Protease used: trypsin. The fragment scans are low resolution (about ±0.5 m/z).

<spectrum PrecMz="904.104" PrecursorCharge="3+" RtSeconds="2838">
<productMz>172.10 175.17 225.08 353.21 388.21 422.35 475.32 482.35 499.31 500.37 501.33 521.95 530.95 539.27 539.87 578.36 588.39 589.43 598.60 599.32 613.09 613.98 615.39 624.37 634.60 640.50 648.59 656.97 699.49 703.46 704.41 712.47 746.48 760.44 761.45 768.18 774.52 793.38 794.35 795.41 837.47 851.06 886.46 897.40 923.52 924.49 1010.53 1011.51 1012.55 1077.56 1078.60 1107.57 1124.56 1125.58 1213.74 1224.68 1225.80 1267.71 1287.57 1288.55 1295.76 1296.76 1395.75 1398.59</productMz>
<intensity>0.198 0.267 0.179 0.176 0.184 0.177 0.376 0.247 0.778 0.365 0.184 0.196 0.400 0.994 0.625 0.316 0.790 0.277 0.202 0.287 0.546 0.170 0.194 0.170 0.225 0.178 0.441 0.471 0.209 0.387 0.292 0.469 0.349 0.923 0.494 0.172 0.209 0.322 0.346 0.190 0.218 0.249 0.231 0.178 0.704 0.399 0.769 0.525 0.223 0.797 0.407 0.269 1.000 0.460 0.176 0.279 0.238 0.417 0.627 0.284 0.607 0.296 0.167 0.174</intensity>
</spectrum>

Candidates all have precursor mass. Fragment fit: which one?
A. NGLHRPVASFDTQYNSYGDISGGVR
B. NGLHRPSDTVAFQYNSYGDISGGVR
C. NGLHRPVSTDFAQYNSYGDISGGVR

Choice C (NGLHRPVSTDFAQYNSYGDISGGVR). Matched b and y ions by option: 21 for A, 21 for B and 24 for C.

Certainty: 99%
Matched peaks: 1124.56 -> y11 | 539.27 -> b10(2+) | 760.44 -> y8 | 1077.56 -> b10 | 588.39 -> y6 | 1010.53 -> y10 | 923.52 -> y9 | 1287.57 -> y12 | 1295.76 -> b12 | 613.09 -> b11(2+) | 1011.51 -> y10 13C | 761.45 -> y8 13C | 712.47 -> b13(2+) | 1125.58 -> y11 13C | 648.59 -> b12(2+) | 1078.60 -> b10 13C | 924.49 -> y9 13C | 703.46 -> y7 | 475.32 -> y5 | 746.48 -> a7 or b20(3+) | 794.35 -> b14(2+) or b22(3+) | 578.36 -> b5 | 1296.76 -> b12 13C | 1288.55 -> y12 13C | 1224.68 -> b11 | 589.43 -> y6 13C | 1107.57 -> y11-NH3 | 175.17 -> y1 | 851.06 -> b15(2+) | 1225.80 -> b11 13C | 774.52 -> b7 | 699.49 -> y13-H2O(2+) | 172.10 -> b2 | 388.21 -> y4 | 422.35 -> b4 | 1213.74 -> y22(2+)